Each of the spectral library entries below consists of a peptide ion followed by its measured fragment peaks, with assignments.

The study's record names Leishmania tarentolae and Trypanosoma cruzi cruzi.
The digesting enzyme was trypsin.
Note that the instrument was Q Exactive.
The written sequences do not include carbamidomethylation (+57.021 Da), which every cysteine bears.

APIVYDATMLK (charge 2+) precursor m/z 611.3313
85.0112(5);
86.0967(71) "L/I immonium";
102.0553(4);
104.0532(5) "M immonium";
110.0716(4);
120.0809(6);
129.1024(17) "y1-H2O";
130.0856(9) "y1-NH3";
136.0757(4) "Y immonium";
141.1018(62) "a2";
147.1130(15) "y1";
167.0554(4);
169.0969(100) "b2";
178.0529(8);
183.1485(61) "int. PI-CO";
185.1648(13) "int. IV-CO";
200.0134(9);
210.0252(15);
211.1437(38) "int. PI";
213.1595(6) "int. IV";
239.0948(10);
240.0937(3);
249.9863(5);
252.6954(4);
260.1963(14) "y2";
264.1693(4) "b3-H2O";
282.1805(41) "b3";
285.0135(4);
299.0607(7);
300.0623(9);
310.2121(11) "int. PIV";
353.2533(10) "a4";
355.0680(23);
356.0695(42);
378.1633(3) "int. VYD";
381.2478(12) "b4";
391.2365(12) "y3";
404.3671(3);
416.0345(3);
419.9970(5);
433.1710(6);
433.9128(6);
451.1817(4) "int. YDAT";
492.2824(11) "y4";
522.1528(4);
532.2411(9);
546.7750(5);
550.2455(4);
563.3239(18) "y5";
564.2162(6);
575.8128(18) "y10²⁺";
582.2162(4);
645.3224(7);
663.2747(7);
678.3439(15) "y6";
681.2911(4);
770.4301(3);
776.3623(4);
794.3689(6);
823.4018(6) "y7-H2O";
841.4094(78) "y7";
907.4507(4);
940.4786(100) "y8";
1053.5643(35) "y9"
Chance of being right: 99%

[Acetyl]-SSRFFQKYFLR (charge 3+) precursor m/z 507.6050
110.0712(12);
113.0173(9);
115.0211(14);
118.9982(10);
120.0804(48) "F immonium";
129.1020(63);
130.0494(12) "b1";
132.0187(11);
134.9932(12);
136.0753(37) "Y immonium";
145.0321(11);
160.0419(24);
175.1181(35) "y1";
176.0193(22);
177.0036(9);
178.0530(20);
179.0363(27);
194.0291(11);
210.0243(90);
211.0089(100);
265.0183(10);
271.1368(10);
277.1328(12);
288.2025(11) "y2";
322.7342(10);
373.1809(17) "b3";
417.9342(11);
435.2685(50) "y3";
474.6674(11);
502.2600(41);
520.2496(17) "b4";
598.3309(74) "y4";
640.3191(14);
667.3176(31) "b5";
726.4247(29) "y5";
767.3759(16) "a6";
795.3793(24) "b6";
798.9857(12);
812.4056(13);
1062.6638(15);
1087.3362(11)
Chance of being right: 99%

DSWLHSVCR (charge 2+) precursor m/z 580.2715
85.0111(5);
86.0971(3) "L/I immonium";
88.3655(2);
91.2380(2);
92.0168(5);
92.9166(2);
93.0831(2);
103.0217(2);
110.0714(10) "H immonium";
123.9887(4);
130.0656(3);
132.9792(2);
134.0273(3);
134.9935(3);
159.0916(29) "W immonium";
160.0428(3);
161.0271(16);
175.0714(3) "a2";
175.1193(5) "y1";
178.0532(100);
187.0861(2);
192.0146(5);
192.9988(92);
205.0347(3);
210.0253(61);
224.9707(7);
245.0280(2);
251.1497(3);
320.6541(3) "y5-H2O²⁺";
329.6584(8) "y5²⁺";
361.1498(2) "a3";
368.9947(7);
369.9567(2);
371.1343(9) "b3-H2O";
386.0211(18);
386.1997(2) "y6²⁺";
389.1462(5) "b3";
418.9789(6);
521.2515(19) "y4";
571.2704(2) "precursor-H2O²⁺";
641.2825(2) "y5-NH3";
658.3094(27) "y5";
771.3909(12) "y6";
874.7007(2)
Chance of being right: 95%

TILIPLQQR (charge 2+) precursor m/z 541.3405
86.0968(16) "L/I immonium";
92.0167(3);
97.5059(6);
101.0714(5) "Q immonium";
104.0167(5);
121.4682(3);
134.9930(4);
136.0401(2);
156.0089(3);
156.0713(4);
175.1183(4) "y1";
178.0526(16);
187.1440(63) "a2";
199.1799(6) "int. IL-CO";
210.0251(100);
211.0094(3);
212.0211(15);
215.1387(55) "b2";
227.1749(4) "int. IL";
321.1900(11) "y5²⁺";
328.2225(32) "b3";
342.0120(3);
544.3210(5) "y4";
624.3433(7) "y5-NH3";
641.3720(88) "y5";
754.4544(21) "y6";
867.5422(35) "y7";
956.6248(3)
Chance of being right: 99%